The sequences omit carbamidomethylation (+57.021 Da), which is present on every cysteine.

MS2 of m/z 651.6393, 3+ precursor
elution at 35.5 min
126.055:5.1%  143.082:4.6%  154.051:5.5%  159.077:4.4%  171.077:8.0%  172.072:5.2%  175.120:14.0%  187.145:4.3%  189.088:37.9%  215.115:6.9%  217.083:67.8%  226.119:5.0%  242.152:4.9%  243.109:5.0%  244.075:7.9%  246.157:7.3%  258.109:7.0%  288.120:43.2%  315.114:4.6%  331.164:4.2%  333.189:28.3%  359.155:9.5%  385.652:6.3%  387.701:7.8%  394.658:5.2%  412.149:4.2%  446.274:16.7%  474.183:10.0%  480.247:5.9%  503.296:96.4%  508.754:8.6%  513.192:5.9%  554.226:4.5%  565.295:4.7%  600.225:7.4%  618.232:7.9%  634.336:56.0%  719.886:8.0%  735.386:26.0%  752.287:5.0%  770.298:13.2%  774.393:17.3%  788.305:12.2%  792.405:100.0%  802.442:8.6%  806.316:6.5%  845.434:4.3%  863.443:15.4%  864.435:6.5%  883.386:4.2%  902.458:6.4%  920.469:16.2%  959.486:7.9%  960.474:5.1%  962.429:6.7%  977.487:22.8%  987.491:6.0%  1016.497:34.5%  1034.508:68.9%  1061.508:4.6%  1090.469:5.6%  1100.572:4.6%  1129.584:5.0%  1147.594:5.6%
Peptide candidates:
1. SEAADGSSTLGGGAGTMGLSAR	99%
Molecular formula: C76H129N25O33S
Matched intensity: 84%
Backbone bonds with an ion: 18 of 21
Measured neutral mass: 1951.896 Da
Order not shown by the fragments: S1-E2, G6-S7, S8-T9
Assigned peaks: y8 = 792.405; y5 = 503.296; y12 = 1034.508; b2 = 217.083; y6 = 634.336; b3 = 288.120; a2 = 189.088; y12-H2O = 1016.497; y3 = 333.189; y7 = 735.386; y11 = 977.487; y8-H2O = 774.393; y4 = 446.274; y10 = 920.469; y9 = 863.443; y1 = 175.120; b9-H2O = 788.305; b5 = 474.183; b4 = 359.155; y12-H2O²⁺ = 508.754; b7 = 618.232; y8-H2O²⁺ = 387.701; b7-H2O = 600.225; y2 = 246.157; internal AAD = 258.109; b9 = 806.316; y10-H2O = 902.458; b6-H2O = 513.192; y11-H2O²⁺ = 480.247; b13 = 1090.469; y13 = 1147.594; internal GGG = 172.072; y13-H2O = 1129.584; internal GGGA = 243.109; y13-H2O²⁺ = 565.295; internal AA = 143.082; internal GT = 159.077; y9-H2O = 845.434; a4 = 331.164

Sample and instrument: Taxonomy: Homo sapiens. Fragmentation = HCD.